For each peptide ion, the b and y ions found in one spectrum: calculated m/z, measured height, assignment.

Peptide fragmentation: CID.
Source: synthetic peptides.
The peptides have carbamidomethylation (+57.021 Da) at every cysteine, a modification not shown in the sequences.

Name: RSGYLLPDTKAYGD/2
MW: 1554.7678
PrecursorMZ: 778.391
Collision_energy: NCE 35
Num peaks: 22
301.162 10 b3
354.130 10 y3
425.167 20 y4
464.225 40 b4
502.264 20 b9^2+
553.262 40 y5
566.311 10 b10^2+
577.309 130 b5
601.830 280 b11^2+
654.309 270 y6
683.362 190 b12^2+
690.393 999 b6
711.872 20 b13^2+
769.336 50 y7
787.446 10 b7
866.389 280 y8
902.473 500 b8
979.473 50 y9
1003.521 140 b9
1092.557 10 y10
1131.616 130 b10
1202.653 40 b11